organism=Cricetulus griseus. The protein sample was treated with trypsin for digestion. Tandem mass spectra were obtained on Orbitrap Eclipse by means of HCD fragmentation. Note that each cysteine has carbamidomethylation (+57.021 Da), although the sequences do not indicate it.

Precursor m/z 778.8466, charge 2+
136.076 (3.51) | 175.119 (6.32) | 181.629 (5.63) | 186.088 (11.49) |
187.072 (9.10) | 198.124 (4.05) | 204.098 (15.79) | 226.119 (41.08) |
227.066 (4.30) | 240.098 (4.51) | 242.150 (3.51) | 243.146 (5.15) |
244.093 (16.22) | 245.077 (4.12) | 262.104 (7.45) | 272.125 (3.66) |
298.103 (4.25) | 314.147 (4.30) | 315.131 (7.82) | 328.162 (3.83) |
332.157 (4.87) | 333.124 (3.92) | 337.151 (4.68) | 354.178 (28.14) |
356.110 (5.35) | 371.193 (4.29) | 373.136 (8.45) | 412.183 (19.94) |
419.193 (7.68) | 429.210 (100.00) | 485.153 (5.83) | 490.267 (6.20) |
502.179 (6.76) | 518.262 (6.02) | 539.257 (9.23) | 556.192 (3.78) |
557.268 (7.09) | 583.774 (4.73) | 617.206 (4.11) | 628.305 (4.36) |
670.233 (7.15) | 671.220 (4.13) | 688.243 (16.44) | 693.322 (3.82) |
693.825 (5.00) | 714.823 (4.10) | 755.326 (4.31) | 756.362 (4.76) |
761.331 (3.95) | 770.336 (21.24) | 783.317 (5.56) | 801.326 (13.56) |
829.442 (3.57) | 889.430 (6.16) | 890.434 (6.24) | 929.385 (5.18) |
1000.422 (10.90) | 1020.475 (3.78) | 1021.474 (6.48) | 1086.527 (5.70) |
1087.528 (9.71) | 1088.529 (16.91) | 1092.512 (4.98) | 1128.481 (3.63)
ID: DQEEDALQAQPQQG (99%)
Molecular formula: C62H97N19O28
Explained intensity: 70%
Bond coverage: 11 of 13
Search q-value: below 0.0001
From protein: Evolutionarily conserved signaling intermediate in Toll pathway, mitochondrial (Ecsit, A0A9J7GY04)
Protein positions: 454-467
Organism: Cricetulus griseus
Measured neutral mass: 1555.679 Da
Residues the ladder does not order: D1-Q2, Q13-G14
What each peak is:
m/z 204.098: y2
m/z 332.157: y3
m/z 429.210: y4
m/z 557.268: y5
m/z 628.305: y6
m/z 756.362: y7
m/z 244.093: b2
m/z 373.136: b3
m/z 502.179: b4
m/z 617.206: b5
m/z 688.243: b6
m/z 801.326: b7
m/z 929.385: b8
m/z 1000.422: b9
m/z 1128.481: b10
m/z 186.088: y2-H2O
m/z 187.072: y2-NH3
m/z 314.147: y3-H2O
m/z 315.131: y3-NH3
m/z 412.183: y4-NH3
m/z 227.066: b2-NH3
m/z 356.110: b3-NH3
m/z 485.153: b4-NH3
m/z 670.233: b6-H2O
m/z 671.220: b6-NH3
m/z 783.317: b7-H2O
m/z 770.336: precursor-NH3++
m/z 198.124: internal QP-CO
m/z 226.119: internal QP
m/z 242.150: internal LQ
m/z 245.077: internal ED
m/z 328.162: internal QAQ
m/z 354.178: internal QPQ